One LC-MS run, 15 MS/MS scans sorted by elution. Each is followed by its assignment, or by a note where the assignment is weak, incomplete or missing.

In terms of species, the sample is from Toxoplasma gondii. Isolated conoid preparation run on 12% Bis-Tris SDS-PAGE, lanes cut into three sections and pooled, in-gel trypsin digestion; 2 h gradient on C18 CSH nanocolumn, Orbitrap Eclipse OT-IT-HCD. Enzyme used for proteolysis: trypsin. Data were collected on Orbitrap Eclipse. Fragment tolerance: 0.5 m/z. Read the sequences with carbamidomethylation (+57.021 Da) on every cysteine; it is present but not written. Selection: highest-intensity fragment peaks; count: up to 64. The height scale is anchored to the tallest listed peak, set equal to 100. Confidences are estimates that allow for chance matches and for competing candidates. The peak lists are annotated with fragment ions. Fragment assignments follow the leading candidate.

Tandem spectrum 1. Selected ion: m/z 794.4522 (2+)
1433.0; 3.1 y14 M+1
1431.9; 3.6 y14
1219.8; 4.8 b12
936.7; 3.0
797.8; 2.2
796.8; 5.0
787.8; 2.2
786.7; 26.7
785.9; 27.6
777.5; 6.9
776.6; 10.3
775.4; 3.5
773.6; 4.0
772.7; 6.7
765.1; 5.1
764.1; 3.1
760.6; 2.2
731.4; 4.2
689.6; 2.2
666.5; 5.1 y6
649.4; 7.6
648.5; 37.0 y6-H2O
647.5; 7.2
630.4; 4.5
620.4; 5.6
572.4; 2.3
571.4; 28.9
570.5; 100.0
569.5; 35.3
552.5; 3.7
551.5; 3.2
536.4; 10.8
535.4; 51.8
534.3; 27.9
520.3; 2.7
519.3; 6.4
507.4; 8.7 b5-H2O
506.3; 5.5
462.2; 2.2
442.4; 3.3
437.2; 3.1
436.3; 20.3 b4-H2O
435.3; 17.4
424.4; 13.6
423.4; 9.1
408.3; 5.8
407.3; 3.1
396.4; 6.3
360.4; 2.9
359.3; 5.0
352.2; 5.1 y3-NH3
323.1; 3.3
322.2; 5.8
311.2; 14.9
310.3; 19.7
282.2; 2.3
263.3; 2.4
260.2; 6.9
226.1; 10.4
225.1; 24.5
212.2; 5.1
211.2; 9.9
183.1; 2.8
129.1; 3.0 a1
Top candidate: RPEAAKPATTPVPPR (prob. 60%)

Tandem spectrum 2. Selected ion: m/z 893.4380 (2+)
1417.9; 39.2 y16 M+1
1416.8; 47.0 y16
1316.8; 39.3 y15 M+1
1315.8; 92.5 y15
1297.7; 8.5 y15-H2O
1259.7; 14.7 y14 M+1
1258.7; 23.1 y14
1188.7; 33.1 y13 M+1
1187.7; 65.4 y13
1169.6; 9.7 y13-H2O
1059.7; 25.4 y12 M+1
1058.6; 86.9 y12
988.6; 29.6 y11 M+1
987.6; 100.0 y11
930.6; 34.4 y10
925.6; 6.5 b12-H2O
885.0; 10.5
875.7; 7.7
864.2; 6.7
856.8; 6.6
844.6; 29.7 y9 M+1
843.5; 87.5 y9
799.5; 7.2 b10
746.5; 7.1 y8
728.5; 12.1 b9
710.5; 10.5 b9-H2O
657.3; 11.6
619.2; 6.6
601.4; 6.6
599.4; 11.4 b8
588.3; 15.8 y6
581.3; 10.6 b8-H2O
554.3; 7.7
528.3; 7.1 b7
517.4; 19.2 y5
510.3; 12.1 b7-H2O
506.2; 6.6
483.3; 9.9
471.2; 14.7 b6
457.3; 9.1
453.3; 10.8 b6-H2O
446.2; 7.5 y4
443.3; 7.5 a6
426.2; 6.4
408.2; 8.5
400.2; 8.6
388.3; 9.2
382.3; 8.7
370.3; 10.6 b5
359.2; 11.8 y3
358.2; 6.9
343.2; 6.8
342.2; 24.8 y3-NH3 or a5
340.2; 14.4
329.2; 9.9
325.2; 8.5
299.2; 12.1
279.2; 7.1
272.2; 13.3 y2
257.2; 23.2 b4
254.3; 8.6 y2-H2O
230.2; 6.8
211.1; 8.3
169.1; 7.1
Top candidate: AAGGLTGAEAGSPSAAASSPR (prob. 99%)
Molecular formula: C72H120N24O29

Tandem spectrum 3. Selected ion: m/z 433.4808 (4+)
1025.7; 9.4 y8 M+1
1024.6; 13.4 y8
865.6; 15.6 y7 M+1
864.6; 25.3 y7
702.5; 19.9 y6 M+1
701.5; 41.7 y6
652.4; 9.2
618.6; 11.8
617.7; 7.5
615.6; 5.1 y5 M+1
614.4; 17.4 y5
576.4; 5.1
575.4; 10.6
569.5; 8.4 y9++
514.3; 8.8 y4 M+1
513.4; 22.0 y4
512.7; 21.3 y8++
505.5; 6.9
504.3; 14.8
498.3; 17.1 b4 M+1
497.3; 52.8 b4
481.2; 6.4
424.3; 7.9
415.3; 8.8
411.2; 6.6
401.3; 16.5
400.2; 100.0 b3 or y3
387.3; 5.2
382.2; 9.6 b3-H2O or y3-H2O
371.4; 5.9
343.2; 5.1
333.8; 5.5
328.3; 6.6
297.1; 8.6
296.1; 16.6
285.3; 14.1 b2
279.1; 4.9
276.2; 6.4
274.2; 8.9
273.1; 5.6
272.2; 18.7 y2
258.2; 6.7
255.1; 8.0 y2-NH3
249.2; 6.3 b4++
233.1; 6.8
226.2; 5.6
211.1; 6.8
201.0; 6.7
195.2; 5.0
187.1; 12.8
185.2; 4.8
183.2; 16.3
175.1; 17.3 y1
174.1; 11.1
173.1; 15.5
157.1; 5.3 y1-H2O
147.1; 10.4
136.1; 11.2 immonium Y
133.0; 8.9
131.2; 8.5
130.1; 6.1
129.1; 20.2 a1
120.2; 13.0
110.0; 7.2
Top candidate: RQDPPLCYSTLKPR (prob. 99%)
Molecular formula: C75H123N23O22S

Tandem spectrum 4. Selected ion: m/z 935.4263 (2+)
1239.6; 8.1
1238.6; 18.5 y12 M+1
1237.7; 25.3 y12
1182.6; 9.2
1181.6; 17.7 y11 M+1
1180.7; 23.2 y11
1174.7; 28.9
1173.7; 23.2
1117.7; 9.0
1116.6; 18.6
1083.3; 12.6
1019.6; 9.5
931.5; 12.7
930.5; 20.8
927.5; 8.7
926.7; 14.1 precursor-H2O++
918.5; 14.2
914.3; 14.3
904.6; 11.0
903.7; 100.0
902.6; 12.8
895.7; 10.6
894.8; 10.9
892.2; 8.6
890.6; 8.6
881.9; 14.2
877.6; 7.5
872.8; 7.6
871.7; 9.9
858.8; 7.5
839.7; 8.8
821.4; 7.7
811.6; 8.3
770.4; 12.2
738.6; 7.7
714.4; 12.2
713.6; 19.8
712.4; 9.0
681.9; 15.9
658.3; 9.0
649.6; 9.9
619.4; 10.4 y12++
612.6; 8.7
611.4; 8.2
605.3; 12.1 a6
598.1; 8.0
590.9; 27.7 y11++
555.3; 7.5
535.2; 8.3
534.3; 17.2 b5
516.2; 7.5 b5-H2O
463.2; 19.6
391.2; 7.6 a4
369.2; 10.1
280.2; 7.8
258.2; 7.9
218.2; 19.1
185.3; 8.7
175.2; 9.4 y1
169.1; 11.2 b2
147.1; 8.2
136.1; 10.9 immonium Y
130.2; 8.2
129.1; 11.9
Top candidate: APSYDVGPPSNTM[Oxidation]FSAGR (prob. 90%)
Molecular formula: C80H120N22O28S

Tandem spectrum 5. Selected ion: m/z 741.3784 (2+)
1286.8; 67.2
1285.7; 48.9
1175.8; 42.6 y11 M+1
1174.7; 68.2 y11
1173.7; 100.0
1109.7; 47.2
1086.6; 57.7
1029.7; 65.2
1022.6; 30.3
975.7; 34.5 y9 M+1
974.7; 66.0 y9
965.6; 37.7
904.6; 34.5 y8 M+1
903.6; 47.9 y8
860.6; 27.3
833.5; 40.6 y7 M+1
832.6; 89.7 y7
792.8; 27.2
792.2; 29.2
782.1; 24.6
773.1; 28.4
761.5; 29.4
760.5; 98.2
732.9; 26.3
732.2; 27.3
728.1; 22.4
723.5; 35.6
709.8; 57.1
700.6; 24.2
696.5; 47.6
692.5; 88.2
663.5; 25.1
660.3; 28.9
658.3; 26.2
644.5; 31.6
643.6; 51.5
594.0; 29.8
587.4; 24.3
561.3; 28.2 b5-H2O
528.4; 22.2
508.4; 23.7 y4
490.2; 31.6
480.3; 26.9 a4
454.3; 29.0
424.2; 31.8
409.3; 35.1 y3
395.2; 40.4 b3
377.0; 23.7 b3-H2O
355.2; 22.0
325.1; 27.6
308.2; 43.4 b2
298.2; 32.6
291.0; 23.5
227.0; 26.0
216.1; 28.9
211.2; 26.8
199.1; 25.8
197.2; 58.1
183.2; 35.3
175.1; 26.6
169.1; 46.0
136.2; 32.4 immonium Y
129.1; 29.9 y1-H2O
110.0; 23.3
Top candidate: CM[Oxidation]SLAAPQVVYVK (prob. 99%)
Molecular formula: C65H108N16O19S2

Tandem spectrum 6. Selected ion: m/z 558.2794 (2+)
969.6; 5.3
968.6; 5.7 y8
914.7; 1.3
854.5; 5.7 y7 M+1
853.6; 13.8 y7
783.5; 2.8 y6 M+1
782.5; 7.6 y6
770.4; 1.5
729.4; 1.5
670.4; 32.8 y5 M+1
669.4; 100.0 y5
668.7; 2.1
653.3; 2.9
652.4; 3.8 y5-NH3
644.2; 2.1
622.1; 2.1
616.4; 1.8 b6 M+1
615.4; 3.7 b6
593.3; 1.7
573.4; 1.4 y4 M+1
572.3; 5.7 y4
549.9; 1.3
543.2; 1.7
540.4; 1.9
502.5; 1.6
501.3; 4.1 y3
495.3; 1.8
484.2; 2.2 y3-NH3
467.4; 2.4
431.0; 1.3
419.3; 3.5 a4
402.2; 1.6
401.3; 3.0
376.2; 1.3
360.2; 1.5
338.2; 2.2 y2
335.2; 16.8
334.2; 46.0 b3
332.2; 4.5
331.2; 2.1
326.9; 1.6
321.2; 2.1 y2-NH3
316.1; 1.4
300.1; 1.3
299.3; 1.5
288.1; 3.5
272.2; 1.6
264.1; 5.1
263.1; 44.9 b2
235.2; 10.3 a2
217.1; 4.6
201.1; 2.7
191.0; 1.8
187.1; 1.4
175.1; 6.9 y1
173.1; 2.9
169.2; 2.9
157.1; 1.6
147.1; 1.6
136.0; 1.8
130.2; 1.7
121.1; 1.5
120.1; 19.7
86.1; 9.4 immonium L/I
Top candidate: FDALPAYYR (prob. 99%)
Molecular formula: C54H74N12O14

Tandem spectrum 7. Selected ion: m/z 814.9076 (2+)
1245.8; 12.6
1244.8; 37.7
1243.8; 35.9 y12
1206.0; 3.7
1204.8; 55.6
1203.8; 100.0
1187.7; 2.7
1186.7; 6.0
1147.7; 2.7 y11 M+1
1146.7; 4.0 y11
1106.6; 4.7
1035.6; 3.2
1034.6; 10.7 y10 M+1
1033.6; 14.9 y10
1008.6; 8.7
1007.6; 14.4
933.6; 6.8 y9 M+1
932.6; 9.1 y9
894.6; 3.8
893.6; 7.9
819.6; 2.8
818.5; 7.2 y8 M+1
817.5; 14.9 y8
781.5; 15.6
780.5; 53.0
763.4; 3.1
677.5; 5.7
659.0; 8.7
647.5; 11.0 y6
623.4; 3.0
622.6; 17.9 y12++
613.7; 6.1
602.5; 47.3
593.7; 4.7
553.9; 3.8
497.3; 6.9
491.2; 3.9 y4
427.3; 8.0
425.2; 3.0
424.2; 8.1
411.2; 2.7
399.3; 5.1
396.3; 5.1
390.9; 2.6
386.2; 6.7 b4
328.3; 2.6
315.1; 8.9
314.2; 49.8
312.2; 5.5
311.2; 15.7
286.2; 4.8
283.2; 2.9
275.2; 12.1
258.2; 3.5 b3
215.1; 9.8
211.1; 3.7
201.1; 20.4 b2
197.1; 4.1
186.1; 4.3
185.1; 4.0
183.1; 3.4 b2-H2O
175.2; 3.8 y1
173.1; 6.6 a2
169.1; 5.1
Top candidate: AEGQPLTDGLGVCGVR (prob. 99%)
Molecular formula: C67H113N21O24S

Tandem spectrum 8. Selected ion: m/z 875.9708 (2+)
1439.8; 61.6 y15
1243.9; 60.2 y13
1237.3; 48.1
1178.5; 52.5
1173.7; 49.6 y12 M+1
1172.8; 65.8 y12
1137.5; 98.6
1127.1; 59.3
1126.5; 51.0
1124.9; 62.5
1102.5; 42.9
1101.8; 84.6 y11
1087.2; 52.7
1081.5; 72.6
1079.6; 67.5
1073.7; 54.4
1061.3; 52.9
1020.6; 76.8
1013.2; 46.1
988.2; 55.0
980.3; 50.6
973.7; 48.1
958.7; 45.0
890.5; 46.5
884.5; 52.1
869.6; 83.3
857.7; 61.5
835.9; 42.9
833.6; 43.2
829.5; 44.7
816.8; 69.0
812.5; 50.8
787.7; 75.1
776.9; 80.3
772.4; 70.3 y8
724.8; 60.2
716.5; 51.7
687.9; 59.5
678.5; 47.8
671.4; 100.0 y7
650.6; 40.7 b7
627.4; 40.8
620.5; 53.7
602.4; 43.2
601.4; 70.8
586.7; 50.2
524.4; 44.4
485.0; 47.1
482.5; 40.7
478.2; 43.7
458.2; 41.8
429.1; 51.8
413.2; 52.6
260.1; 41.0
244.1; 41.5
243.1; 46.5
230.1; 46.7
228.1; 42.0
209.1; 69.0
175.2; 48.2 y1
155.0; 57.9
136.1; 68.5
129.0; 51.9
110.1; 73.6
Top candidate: TPLPVAADTLTPASPGSR (prob. 90%)
Molecular formula: C76H127N21O26

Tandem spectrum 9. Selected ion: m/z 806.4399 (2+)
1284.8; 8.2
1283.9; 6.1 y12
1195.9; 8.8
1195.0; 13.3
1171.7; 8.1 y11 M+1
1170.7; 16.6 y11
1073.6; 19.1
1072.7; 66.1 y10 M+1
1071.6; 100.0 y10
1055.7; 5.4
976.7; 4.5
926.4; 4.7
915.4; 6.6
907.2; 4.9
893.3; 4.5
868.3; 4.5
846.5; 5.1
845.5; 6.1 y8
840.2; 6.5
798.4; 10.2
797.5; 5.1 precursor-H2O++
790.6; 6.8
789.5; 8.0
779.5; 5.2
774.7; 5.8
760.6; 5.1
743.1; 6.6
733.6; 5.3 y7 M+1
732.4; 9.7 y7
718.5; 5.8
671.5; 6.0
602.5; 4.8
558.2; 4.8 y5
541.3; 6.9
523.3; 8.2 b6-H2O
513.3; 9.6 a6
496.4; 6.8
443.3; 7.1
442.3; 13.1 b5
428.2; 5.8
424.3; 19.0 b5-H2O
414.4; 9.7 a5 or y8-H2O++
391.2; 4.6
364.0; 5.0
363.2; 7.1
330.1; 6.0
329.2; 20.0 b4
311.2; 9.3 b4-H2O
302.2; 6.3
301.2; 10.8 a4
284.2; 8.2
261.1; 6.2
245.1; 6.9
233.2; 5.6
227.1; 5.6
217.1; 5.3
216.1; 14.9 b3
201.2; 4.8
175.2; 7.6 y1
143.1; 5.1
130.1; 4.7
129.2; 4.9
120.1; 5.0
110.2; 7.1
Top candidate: SAGILVPEISSPNTAR (prob. 99%)
Molecular formula: C69H118N20O24

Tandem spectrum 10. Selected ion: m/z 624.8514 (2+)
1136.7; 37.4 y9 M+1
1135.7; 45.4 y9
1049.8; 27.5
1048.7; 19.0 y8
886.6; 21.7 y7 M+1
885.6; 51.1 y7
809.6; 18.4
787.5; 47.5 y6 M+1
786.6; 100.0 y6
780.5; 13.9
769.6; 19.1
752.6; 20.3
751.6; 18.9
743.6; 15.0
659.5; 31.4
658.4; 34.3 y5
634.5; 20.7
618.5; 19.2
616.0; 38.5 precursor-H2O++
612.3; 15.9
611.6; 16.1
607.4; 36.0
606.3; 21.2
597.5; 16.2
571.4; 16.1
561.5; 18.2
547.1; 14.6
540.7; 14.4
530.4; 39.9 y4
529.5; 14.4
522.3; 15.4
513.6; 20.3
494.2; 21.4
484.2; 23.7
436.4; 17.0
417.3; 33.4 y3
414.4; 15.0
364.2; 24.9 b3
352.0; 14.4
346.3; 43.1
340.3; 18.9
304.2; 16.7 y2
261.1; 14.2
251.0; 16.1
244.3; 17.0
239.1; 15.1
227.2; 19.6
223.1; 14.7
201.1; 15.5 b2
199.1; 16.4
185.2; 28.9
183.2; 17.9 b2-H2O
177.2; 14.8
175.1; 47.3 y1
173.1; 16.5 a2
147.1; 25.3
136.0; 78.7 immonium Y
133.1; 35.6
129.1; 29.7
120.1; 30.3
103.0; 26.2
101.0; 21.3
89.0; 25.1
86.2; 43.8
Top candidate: ISYVQQLLER (prob. 99%)
Molecular formula: C56H93N15O17

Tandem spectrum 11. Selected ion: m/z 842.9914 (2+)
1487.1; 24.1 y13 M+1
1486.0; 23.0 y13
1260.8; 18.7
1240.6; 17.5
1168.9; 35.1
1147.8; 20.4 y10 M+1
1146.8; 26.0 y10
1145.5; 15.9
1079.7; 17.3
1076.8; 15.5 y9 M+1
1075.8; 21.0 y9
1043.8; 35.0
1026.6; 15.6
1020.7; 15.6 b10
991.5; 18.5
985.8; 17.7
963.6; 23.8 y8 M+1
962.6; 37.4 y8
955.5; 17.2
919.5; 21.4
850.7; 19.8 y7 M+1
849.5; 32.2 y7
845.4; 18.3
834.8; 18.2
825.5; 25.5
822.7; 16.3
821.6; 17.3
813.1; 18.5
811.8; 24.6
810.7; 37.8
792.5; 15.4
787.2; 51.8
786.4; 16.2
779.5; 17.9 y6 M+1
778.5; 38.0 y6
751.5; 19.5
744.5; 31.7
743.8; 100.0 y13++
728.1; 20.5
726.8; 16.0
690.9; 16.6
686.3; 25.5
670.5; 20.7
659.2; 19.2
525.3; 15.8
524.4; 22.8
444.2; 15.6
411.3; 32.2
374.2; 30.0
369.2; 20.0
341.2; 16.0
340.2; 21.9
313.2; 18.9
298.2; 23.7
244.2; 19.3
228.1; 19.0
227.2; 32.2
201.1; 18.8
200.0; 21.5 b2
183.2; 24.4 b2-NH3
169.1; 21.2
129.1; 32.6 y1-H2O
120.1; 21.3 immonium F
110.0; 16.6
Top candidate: AQPELAILAINTFRK (prob. 99%)
Molecular formula: C77H129N21O21

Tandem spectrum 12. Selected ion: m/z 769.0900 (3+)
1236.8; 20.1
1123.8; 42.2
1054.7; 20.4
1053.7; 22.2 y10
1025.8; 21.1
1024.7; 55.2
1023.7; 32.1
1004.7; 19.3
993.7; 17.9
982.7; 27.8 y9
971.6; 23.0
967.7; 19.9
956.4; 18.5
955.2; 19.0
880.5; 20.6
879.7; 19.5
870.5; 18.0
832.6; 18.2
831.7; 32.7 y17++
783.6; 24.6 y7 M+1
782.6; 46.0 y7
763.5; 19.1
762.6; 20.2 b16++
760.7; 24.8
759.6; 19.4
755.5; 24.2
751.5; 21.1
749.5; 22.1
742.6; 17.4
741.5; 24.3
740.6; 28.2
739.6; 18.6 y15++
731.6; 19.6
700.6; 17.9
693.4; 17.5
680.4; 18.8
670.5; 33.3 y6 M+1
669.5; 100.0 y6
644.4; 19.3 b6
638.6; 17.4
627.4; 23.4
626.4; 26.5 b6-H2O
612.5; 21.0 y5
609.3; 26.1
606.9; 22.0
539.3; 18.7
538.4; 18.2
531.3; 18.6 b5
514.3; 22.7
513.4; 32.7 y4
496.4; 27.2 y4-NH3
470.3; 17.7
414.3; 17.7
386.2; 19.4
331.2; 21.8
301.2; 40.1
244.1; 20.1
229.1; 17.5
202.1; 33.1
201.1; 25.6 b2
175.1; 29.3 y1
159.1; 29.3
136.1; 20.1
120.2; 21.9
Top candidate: LSENSIPSQGPAAASLLGVQPLR (prob. 99%)
Molecular formula: C100H169N29O33

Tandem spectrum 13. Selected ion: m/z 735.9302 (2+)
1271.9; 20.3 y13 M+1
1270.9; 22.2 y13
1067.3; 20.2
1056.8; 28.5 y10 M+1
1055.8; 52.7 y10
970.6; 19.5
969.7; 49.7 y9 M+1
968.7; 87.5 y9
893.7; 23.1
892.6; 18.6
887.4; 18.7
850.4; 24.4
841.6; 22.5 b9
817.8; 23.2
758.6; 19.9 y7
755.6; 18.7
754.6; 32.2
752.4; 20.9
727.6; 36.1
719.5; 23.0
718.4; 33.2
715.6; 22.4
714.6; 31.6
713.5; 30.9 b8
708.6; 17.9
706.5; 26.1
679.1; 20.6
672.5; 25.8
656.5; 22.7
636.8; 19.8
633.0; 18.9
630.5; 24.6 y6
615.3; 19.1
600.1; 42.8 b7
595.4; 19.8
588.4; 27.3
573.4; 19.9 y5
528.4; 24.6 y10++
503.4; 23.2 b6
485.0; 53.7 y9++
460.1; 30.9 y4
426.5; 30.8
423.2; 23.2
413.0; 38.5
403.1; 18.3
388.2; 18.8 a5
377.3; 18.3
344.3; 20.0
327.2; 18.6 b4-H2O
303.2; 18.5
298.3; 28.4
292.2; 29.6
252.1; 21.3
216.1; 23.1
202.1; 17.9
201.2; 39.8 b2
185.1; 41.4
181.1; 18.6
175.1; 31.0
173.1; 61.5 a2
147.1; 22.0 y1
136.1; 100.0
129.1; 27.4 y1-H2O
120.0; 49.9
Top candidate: SLSGASPLQGLSLLK (prob. 99%)
Molecular formula: C65H115N17O21

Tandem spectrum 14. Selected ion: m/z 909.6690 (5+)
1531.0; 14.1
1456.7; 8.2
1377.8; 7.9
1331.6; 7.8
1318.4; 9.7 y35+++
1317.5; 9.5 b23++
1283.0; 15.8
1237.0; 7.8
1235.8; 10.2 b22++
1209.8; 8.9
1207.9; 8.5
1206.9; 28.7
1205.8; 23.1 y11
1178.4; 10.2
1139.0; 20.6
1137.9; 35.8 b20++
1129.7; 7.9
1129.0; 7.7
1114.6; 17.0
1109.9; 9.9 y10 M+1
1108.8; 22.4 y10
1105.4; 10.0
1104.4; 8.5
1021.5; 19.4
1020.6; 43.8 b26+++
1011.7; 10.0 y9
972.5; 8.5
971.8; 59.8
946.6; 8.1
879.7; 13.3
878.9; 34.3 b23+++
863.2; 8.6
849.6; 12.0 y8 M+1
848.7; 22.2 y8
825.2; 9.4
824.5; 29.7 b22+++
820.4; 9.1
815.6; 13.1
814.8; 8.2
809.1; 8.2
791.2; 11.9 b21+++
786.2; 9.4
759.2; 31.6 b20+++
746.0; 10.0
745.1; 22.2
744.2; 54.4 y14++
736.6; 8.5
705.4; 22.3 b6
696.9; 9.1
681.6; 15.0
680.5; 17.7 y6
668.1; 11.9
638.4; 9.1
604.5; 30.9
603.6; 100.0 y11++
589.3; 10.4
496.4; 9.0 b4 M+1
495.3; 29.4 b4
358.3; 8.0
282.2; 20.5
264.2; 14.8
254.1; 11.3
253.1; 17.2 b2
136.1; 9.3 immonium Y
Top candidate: HDLEPLPPSISFRPHHNLADPVYYDM[Oxidation]PPSPPYPAPPLLLK (prob. 90%)
Molecular formula: C214H315N51O57S

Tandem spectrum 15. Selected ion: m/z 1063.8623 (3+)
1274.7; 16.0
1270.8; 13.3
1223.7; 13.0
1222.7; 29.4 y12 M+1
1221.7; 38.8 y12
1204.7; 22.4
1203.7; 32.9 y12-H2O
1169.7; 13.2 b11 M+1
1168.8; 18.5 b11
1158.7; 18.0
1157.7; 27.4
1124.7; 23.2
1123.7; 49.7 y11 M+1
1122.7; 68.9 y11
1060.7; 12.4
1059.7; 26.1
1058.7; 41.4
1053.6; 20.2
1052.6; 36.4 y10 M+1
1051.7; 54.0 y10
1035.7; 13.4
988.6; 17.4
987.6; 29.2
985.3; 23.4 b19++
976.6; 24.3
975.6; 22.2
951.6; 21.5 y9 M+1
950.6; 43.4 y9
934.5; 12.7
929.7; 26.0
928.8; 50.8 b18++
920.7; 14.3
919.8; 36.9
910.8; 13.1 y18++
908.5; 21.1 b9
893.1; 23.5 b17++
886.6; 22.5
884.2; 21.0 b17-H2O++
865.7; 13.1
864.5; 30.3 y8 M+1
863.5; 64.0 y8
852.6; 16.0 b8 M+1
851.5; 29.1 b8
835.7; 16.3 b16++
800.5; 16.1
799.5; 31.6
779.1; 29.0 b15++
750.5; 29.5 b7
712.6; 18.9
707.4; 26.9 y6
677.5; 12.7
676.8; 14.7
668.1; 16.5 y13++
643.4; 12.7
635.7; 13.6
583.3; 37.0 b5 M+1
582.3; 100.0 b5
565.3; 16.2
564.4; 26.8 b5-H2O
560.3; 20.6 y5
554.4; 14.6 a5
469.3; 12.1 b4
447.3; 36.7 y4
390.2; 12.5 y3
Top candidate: HETTLPATGPYTTADLDALVATSGVM[Oxidation]IGTNR (prob. 99%)
Molecular formula: C136H221N37O49S